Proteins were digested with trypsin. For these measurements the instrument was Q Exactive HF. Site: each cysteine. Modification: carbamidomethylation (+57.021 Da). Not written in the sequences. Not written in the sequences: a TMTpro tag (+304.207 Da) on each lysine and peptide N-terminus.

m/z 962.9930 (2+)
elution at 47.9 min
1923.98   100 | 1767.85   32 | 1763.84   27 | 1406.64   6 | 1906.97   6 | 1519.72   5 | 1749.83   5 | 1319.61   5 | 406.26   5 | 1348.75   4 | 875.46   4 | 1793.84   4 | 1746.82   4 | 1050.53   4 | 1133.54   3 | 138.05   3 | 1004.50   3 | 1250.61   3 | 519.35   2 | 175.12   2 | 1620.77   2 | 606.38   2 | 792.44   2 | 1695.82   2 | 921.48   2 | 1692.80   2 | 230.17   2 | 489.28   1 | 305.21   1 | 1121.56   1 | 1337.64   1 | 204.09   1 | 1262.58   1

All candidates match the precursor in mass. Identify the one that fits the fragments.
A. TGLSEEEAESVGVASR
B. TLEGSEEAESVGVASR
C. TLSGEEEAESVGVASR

Final answer: C, TLSGEEEAESVGVASR.

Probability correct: 99%
Peak labels:
- 175.12: y1
- 305.21: whole tag
- 406.26: b1
- 489.28: y5
- 519.35: b2
- 606.38: b3
- 792.44: b5
- 875.46: y9
- 921.48: b6
- 1004.50: y10
- 1050.53: b7
- 1121.56: b8
- 1133.54: y11
- 1250.61: b9
- 1262.58: y12
- 1319.61: y13
- 1337.64: b10
- 1406.64: y14
- 1519.72: y15